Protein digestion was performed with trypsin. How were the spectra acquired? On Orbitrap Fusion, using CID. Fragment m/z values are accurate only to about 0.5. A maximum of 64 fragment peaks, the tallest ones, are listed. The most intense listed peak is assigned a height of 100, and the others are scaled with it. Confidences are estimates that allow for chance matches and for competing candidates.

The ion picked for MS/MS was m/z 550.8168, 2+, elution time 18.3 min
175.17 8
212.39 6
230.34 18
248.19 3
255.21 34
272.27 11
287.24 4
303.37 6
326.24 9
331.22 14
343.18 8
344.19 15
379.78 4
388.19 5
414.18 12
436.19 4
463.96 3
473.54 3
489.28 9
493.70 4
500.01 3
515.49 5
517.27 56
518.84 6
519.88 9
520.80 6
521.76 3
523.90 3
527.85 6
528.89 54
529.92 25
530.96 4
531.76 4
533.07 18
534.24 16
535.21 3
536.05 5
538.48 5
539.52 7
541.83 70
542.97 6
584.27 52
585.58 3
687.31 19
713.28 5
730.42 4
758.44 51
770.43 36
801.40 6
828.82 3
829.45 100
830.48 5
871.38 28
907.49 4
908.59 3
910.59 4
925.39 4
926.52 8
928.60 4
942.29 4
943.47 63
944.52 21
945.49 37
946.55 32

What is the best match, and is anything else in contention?
(+229.16)-TGEK(+42.01)AAPR
P(correct): 99%
Close rivals: none

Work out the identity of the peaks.
175.17 y1, 272.27 y2, 326.24 y3-NH3, 331.22 b1, 343.18 y3, 344.19 b4++, 388.19 b2, 414.18 y4, 489.28 a3, 517.27 b3, 541.83 prec-H2O++, 584.27 y5, 687.31 b4, 730.42 a5, 758.44 b5, 770.43 y7, 829.45 b6, 830.48 b6 iso1, 926.52 b7

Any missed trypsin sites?
None present.

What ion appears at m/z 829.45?
m/z 829.45 corresponds to b6, i.e. the first 6 residues (TGEKAA), charge 1+.

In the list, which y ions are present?
y1, y2, y3, y4, y5 and y7.

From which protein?
Histone-lysine N-methyltransferase 2C (KMT2C, Q8NEZ4), residues 3857 to 3864.